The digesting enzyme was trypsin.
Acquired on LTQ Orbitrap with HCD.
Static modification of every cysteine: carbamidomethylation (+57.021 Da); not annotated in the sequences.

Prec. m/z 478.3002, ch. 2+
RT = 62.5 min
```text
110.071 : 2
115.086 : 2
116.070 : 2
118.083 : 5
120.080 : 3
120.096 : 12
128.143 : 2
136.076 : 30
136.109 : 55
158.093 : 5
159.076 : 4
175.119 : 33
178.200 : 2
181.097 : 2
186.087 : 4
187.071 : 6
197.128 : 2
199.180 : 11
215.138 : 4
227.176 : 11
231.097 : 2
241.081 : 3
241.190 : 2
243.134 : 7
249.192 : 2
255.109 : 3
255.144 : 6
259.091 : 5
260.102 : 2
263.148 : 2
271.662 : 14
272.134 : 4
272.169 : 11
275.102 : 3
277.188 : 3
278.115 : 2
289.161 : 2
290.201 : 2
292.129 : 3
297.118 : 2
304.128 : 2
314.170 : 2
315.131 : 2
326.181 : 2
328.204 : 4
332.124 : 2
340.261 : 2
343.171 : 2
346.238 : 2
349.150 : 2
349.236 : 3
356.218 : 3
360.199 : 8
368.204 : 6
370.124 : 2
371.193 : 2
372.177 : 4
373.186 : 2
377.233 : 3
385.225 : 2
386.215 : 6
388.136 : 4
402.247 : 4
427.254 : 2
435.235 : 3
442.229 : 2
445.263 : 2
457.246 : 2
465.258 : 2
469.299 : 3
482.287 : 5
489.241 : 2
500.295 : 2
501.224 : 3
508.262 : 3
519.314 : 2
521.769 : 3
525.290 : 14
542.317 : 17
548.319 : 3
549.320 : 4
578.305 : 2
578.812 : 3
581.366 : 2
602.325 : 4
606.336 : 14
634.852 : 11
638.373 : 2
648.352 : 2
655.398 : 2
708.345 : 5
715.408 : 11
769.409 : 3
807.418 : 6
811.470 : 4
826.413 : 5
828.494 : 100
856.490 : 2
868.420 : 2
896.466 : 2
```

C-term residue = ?
Arginine (R).

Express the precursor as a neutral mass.
In daltons, 954.586, from (m/z − 1.00728) × 2.

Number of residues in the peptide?
8 amino acid residues.

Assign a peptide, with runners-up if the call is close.
[Dimethyl]-VLLLEANR, 90%

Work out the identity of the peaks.
158.093 -> y1-NH3, 175.119 -> y1, 241.190 -> b2, 272.134 -> y2-NH3, 289.161 -> y2, 297.118 -> int. EAN-H2O, 314.170 -> int. LEA, 315.131 -> int. EAN, 340.261 -> int. LLL, 343.171 -> y3-NH3, 356.218 -> int. LLE, 360.199 -> y3, 427.254 -> int. LLEA, 469.299 -> precursor-H2O(2+), 489.241 -> y4, 602.325 -> y5, 715.408 -> y6, 811.470 -> y7-NH3, 828.494 -> y7

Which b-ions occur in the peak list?
b2.